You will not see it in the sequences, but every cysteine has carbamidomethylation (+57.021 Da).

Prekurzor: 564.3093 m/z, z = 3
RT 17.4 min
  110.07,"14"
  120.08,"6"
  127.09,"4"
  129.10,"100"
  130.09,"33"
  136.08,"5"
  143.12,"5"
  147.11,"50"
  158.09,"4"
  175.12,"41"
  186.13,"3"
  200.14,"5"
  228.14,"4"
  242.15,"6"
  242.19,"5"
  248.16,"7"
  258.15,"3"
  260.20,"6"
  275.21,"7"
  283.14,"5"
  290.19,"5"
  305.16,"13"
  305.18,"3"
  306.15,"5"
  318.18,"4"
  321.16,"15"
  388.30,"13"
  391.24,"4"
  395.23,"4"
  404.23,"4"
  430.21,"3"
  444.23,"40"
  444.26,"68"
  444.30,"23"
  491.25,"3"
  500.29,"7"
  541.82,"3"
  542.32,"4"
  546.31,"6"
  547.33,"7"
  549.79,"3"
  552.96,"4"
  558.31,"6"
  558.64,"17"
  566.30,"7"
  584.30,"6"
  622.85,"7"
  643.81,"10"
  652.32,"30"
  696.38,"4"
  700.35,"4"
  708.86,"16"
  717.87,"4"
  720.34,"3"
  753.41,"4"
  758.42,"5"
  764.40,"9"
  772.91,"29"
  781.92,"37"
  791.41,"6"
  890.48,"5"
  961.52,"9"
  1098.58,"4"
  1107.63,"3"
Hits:
- KGNFHAVYRDDLKK (90%)
Modified residues: none; Calculated monoisotopic mass: 1689.8951 Da; Mass error: +6.5 ppm; Cleavages seen: 8 of 13; Order taken from the database: A6-D11
Marked peaks: 129.10 y1-H2O | 147.11 y1 | 781.92 y13²⁺ | 130.09 y1-NH3 | 652.32 b11²⁺ | 772.91 b13²⁺ | 558.64 prec-NH3³⁺ | 708.86 b12²⁺ | 110.07 imm H | 388.30 y3 | 643.81 b11-NH3²⁺ | 764.40 b13-NH3²⁺ | 275.21 y2 | 622.85 y10²⁺ | 558.31 prec-H2O³⁺ | 584.30 b5 | 120.08 imm F | 283.14 b3-NH3 | 136.08 imm Y | 242.19 int LK | 753.41 y12²⁺ | 696.38 y11²⁺ | 700.35 b12-NH3²⁺ | 186.13 b2 | 1107.63 y9 | 430.21 b4-NH3

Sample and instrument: Organism(s): Homo sapiens. Experimental condition: clinical group: histologically normal; time: adult; material: monocytes; extract: SDS-PAGE gel protein fractionation; method: gel fractionation, LTQ Orbitrap Velos; fraction: 01. Fragmentation technique: HCD.